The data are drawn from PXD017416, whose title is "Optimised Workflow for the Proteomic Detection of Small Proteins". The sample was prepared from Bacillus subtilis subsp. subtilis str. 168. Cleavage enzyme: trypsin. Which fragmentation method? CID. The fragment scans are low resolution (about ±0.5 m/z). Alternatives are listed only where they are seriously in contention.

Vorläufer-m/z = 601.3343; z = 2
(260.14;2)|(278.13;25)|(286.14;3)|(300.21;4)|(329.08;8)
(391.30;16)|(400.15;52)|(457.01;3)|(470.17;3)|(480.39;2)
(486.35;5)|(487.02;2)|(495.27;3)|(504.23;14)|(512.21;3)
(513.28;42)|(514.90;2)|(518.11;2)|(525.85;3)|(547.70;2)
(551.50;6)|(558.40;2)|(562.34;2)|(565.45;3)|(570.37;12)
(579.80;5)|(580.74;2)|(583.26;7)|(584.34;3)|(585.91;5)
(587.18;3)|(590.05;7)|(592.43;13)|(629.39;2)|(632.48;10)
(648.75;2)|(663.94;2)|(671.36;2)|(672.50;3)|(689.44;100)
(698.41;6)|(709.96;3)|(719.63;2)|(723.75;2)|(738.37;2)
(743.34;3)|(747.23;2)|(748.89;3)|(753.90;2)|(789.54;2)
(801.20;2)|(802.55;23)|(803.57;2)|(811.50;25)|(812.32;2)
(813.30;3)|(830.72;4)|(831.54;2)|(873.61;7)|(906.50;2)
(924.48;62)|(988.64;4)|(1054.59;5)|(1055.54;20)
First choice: (+43.01)-GLDALGQLLMK
Assignment confidence: 0.90
Formula: C52H92N14O16S
Calculated monoisotopic mass: 1200.6536 Da
Neutral mass: 1200.654 Da
Annotation: 689.44 is y6+ | 924.48 is b9+ | 400.15 is b4+ | 513.28 is b5+ | 278.13 is y2+ | 811.50 is b8+ | 802.55 is y7+ | 1055.54 is b10+ | 391.30 is y3+ | 504.23 is y4+ | 592.43 is precursor-H2O++ | 570.37 is b6+ | 632.48 is y5+ | 329.08 is b3+ | 873.61 is y8+ | 698.41 is b7+ | 551.50 is y10++ | 988.64 is y9+ | 495.27 is b5-H2O+ | 672.50 is y6-NH3+ | 906.50 is b9-H2O+ | 812.32 is b8+ M+1 | 803.57 is y7+ M+1